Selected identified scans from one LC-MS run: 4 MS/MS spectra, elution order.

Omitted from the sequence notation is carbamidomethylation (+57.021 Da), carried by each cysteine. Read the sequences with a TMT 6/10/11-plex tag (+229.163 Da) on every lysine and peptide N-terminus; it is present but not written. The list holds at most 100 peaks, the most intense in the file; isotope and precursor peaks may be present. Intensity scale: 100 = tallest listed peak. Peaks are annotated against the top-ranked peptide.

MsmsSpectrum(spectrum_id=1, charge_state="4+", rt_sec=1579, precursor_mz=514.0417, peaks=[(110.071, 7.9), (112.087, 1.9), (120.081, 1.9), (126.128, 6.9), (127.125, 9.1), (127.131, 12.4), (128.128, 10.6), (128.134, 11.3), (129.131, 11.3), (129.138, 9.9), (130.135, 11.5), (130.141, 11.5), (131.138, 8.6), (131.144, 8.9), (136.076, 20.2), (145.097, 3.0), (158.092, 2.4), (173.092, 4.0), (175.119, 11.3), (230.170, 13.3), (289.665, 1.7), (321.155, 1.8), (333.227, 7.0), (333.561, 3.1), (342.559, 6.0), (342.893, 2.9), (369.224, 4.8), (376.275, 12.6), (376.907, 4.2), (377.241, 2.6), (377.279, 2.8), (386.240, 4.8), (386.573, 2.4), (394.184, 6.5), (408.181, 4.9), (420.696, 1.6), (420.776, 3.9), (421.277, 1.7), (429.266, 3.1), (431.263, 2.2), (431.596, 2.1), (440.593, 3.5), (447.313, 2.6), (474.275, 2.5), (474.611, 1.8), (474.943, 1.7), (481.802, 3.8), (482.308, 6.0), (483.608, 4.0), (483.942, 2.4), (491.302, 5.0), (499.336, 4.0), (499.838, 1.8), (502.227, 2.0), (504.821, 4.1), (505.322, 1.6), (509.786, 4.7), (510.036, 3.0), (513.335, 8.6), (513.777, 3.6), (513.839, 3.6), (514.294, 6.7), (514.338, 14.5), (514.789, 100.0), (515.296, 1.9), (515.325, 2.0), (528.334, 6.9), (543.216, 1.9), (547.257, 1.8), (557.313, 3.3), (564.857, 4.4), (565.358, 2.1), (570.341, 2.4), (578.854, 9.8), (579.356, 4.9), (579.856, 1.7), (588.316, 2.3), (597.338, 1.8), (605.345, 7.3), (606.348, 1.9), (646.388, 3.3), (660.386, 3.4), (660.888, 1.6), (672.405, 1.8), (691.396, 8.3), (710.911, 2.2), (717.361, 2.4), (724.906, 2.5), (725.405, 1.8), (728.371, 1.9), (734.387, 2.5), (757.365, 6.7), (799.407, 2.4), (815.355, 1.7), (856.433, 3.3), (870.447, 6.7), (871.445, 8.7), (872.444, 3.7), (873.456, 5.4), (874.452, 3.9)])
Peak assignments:
y1 +K	376.275
y2 +D	491.302
y3 +N	605.345
y4 +E	734.387
b5+++	342.559
b6++ +M	578.854
b6+++	386.240
b7++ +Y	660.386
b7+++	440.593
b8++ +E	724.906
b8+++	483.608
y2-NH3	474.275
y3-NH3	588.316
y4-NH3	717.361
b3-NH3++	420.776
b5-NH3++	504.821
b6-NH3++	570.341
precursor-NH3++++	509.786
imm(R-NH3)	112.087
imm(Y)	136.076
cleaved tag	230.170
reporter	126.128
reporter	127.125
reporter	127.131
reporter	128.128
reporter	128.134
reporter	129.131
reporter	129.138
reporter	130.135
reporter	130.141
reporter	131.138
reporter	131.144
b5+++ 13C	342.893
y1 13C	377.279
b6+++ 13C	386.573
b3-NH3++ 13C	421.277
b8+++ 13C	483.942
b5-NH3++ 13C	505.322
precursor-NH3++++ 13C	510.036
b6++ 13C	579.356
b6++ 13C2	579.856
y3 13C	606.348
b7++ 13C	660.888
b8++ 13C	725.405
What it could be:
1. RKNPAMYENDK (99%)
Precursor error: -0.9 ppm
Neutral mass: 2052.138 Da

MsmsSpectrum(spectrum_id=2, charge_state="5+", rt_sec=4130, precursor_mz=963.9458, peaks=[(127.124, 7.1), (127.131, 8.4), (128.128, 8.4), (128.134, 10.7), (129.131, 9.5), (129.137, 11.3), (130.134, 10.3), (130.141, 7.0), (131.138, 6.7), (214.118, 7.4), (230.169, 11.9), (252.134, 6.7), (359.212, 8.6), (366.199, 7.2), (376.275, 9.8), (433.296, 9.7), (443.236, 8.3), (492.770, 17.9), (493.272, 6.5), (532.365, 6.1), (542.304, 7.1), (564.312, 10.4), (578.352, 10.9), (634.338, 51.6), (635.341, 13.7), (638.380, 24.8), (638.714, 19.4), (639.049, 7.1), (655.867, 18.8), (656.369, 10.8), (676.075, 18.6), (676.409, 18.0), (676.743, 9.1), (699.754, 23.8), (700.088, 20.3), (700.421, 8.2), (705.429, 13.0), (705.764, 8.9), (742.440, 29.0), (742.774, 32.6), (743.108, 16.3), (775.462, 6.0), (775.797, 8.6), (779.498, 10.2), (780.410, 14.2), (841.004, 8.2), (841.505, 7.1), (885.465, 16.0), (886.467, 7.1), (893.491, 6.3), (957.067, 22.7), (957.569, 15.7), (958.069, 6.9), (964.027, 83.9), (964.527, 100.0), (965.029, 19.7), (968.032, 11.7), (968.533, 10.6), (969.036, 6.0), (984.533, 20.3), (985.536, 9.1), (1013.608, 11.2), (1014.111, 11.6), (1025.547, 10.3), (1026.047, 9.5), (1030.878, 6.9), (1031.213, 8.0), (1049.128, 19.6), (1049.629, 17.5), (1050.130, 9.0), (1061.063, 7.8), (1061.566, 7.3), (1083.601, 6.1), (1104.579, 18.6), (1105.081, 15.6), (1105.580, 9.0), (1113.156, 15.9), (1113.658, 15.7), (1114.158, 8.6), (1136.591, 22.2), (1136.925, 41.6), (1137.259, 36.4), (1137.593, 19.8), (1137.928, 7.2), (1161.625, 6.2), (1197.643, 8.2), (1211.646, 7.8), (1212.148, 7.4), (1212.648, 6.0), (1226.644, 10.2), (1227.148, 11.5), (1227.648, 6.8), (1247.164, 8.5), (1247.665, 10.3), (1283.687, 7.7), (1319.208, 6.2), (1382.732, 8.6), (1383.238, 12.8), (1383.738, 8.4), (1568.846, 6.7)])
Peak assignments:
y1 +K	376.275
y3 +AM	578.352
y5 +SD	780.410
y6 +I	893.491
y14++	968.032
b8++	779.498
b11++ +PEE	957.067
b11+++	638.380
b12++ +I	1013.608
b12+++	676.075
b13++ +A	1049.128
b13+++	699.754
b14++ +Q	1113.156
b14+++	742.440
b15+++ +V	775.462
cleaved tag	230.169
reporter	127.124
reporter	127.131
reporter	128.128
reporter	128.134
reporter	129.131
reporter	129.137
reporter	130.134
reporter	130.141
reporter	131.138
b11+++ 13C	638.714
b11+++ 13C2	639.049
b12+++ 13C	676.409
b12+++ 13C2	676.743
b13+++ 13C	700.088
b13+++ 13C2	700.421
b14+++ 13C	742.774
b14+++ 13C2	743.108
b15+++ 13C	775.797
b11++ 13C	957.569
b11++ 13C2	958.069
y14++ 13C	968.533
y14++ 13C2	969.036
b12++ 13C	1014.111
b13++ 13C	1049.629
b13++ 13C2	1050.130
b14++ 13C	1113.658
b14++ 13C2	1114.158
What it could be:
1. KQSKPVTTPEEIAQVATISANGDKDIGNIISDAMK (99%)
Precursor error: -3.1 ppm
Neutral mass: 4814.693 Da

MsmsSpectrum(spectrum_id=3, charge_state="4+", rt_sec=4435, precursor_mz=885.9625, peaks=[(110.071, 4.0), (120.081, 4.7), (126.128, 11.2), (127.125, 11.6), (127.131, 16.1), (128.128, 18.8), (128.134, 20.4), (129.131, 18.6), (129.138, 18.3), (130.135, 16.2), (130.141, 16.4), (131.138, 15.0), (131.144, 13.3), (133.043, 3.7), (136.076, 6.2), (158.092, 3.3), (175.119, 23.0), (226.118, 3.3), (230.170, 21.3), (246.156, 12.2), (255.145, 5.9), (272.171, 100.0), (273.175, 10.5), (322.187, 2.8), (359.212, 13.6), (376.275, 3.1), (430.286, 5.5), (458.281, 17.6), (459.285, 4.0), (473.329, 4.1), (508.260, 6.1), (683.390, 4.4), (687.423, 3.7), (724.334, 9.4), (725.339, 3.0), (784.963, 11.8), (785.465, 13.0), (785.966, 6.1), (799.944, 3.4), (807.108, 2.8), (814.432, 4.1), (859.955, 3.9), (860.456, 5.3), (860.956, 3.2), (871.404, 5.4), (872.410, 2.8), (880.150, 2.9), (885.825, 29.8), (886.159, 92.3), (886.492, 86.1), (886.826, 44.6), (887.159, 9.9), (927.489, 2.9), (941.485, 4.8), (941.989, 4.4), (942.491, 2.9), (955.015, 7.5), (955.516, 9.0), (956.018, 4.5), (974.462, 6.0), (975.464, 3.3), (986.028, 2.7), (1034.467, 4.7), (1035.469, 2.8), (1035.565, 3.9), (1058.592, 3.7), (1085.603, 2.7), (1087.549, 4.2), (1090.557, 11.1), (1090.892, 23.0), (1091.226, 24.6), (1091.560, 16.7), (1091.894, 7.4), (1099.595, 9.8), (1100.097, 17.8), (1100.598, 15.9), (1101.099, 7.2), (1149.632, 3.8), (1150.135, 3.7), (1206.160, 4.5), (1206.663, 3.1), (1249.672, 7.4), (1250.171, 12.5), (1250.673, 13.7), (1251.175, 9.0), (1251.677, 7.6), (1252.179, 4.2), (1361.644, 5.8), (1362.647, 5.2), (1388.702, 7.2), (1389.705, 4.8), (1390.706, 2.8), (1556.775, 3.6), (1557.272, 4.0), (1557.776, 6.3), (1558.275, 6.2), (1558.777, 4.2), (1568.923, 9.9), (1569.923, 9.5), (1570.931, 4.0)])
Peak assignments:
y1 +R	175.119
y2 +P	272.171
b2 +YD	508.260
b4 +TD	724.334
b5 +F	871.404
b6 +Y	1034.467
b9 +VLD	1361.644
b10++ +K	859.955
b11++ +Y	941.485
b23+++	1090.557
y1-NH3	158.092
y2-NH3	255.145
b17-NH3++	1249.672
imm(F)	120.081
imm(Y)	136.076
cleaved tag	230.170
reporter	126.128
reporter	127.125
reporter	127.131
reporter	128.128
reporter	128.134
reporter	129.131
reporter	129.138
reporter	130.135
reporter	130.141
reporter	131.138
reporter	131.144
y2 13C	273.175
b4 13C	725.339
b10++ 13C	860.456
b10++ 13C2	860.956
b5 13C	872.410
b11++ 13C	941.989
b11++ 13C2	942.491
b6 13C	1035.469
b23+++ 13C	1090.892
b23+++ 13C2	1091.226
b23+++ 13C3	1091.560
b17-NH3++ 13C	1250.171
b17-NH3++ 13C2	1250.673
b17-NH3++ 13C3	1251.175
b9 13C	1362.647
What it could be:
1. YDTDFYVLDKYPLAVRPFYTMPDPR (99%)
Precursor error: +0.1 ppm
Neutral mass: 3539.821 Da
Looks chimeric with: EVPQMCIPGKIEEVVLEAR (3+, m/z 885.83): y2 246.156, b2 458.281, b4 683.390, b5 814.432, b6 974.462, b7 1087.549, y12 1568.923

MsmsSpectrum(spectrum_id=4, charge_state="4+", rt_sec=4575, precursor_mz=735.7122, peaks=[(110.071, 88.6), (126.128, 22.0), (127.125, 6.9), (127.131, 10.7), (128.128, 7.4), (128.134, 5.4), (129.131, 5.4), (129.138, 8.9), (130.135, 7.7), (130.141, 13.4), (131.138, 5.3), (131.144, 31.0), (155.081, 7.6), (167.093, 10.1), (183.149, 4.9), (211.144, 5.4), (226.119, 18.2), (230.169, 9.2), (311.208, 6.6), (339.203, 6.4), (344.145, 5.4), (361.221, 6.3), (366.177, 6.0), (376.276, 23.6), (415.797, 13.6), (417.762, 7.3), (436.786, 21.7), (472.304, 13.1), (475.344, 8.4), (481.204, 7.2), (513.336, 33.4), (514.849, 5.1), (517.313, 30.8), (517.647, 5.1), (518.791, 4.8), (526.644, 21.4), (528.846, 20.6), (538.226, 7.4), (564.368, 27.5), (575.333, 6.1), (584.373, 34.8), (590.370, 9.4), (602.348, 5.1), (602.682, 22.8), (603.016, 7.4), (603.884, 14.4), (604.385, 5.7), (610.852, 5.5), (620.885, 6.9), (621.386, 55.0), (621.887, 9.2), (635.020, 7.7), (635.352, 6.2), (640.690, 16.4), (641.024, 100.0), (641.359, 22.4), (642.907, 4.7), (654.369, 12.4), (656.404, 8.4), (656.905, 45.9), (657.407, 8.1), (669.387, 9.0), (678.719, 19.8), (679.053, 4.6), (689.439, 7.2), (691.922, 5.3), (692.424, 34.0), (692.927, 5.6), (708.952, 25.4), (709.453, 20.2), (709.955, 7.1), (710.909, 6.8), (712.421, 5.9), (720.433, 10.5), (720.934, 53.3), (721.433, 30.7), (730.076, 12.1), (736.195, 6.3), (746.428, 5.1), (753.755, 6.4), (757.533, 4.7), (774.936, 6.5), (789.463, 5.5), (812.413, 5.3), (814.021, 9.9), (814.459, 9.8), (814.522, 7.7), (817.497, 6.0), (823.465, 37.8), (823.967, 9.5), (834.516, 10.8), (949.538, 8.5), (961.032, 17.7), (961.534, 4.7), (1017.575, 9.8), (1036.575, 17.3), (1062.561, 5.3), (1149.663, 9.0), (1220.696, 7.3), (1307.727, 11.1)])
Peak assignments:
y1 +K	376.276
y2 +V	475.344
y3 +D	590.370
y4 +V	689.439
y5 +Q	817.497
b3 +GKL	757.533
b8++	603.884
b10++ +PL	708.952
b12++ +PI	814.021
y7-H2O++	513.336
cleaved tag	230.169
reporter	126.128
reporter	127.125
reporter	127.131
reporter	128.128
reporter	128.134
reporter	129.131
reporter	129.138
reporter	130.135
reporter	130.141
reporter	131.138
reporter	131.144
b8++ 13C	604.385
b10++ 13C	709.453
b10++ 13C2	709.955
b12++ 13C	814.522
What it could be:
1. GKLPPGPTPLPIVGNILQVDVK (90%)
Precursor error: +0.2 ppm
Neutral mass: 2938.820 Da
Looks chimeric with: KVADALANAAGHLDDLPGALSALSDLHAHK (5+, m/z 736.62): y3 584.373, y4 721.433, y5 834.516, y6 949.538, y7 1036.575, y8 1149.663, y9 1220.696, y10 1307.727

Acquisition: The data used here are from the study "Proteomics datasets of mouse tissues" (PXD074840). This one is from Mus musculus. The sample: strain: C57BL/6N; sex: male and female mixed in TMT set. Digestion enzyme: trypsin. The measurements used Orbitrap Exploris 240 as the mass spectrometer and HCD for fragmentation.